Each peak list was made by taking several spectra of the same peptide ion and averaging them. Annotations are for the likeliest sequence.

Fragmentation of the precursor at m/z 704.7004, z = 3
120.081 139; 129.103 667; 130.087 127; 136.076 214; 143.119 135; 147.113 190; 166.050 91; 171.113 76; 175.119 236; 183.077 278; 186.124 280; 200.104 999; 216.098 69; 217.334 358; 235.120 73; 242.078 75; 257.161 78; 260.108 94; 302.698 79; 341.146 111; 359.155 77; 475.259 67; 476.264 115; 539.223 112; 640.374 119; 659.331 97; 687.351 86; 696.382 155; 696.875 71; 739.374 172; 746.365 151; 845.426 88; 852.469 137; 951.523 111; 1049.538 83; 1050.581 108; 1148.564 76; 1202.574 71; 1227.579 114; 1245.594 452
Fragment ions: b2-NH3 183.077; b2 200.104; int(AGK) 257.161; y5 659.331; y12(2+) 687.351; y6 746.365; y7 845.426; y11-H2O 1227.579; y11 1245.594
First choice: AQVAQIAGKPSSEVSMIHAR[Dioxidation] - highly likely, 90%
Modified residues: dioxidation on R20; Calculated monoisotopic mass: 2111.0793 Da; Bond coverage: 6 of 19; Source protein: Osmotically-inducible putative lipoprotein OsmE (osmE, P0ADB1); Residues: 46-65; Order not fixed by the main ion series: A1-Q2, V3-G8, P10-E13, M16-R20

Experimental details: Sample from Escherichia coli. Peptide fragmentation: HCD.